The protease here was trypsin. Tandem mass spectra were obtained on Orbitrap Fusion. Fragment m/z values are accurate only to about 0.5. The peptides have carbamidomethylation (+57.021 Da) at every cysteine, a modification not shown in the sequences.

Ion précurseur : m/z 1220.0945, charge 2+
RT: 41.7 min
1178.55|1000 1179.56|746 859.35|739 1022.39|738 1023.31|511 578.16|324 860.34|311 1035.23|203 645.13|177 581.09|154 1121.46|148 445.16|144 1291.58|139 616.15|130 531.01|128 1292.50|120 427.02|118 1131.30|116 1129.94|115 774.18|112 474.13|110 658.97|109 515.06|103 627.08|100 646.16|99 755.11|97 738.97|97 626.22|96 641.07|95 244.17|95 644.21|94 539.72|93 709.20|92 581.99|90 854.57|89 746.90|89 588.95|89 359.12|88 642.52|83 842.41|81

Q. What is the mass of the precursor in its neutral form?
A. 2438.174 Da [(m/z − 1.00728) × 2].

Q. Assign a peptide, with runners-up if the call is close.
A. NDEDGLEFDLIGVYPAIANAFR
Match probability: 0.99
Alternatives: none

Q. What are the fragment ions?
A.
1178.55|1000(y11) 1179.56|746(y11 13C) 859.35|739(y8) 1022.39|738(y9) 1023.31|511(y9 13C) 578.16|324(y5) 860.34|311(y8 13C) 1035.23|203(b9) 645.13|177(?) 581.09|154(?) 1121.46|148(y10) 445.16|144(?) 1291.58|139(y12) 616.15|130(a6) 531.01|128(b5) 1292.50|120(y12 13C) 427.02|118(?) 1131.30|116(b10-NH3) 1129.94|115(?) 774.18|112(?) 474.13|110(b4) 658.97|109(?) 515.06|103(?) 627.08|100(b6-NH3) 646.16|99(?) 755.11|97(b7-H2O) 738.97|97(?) 626.22|96(b6-H2O) 641.07|95(?) 244.17|95(?) 644.21|94(b6) 539.72|93(?) 709.20|92(?) 581.99|90(?) 854.57|89(?) 746.90|89(?) 588.95|89(?) 359.12|88(b3) 642.52|83(?) 842.41|81(y8-NH3)

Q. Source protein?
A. DNA-directed RNA polymerases I and III subunit RPAC1 (Polr1C, Q9VMX3, Drosophila melanogaster), residues 48 to 69.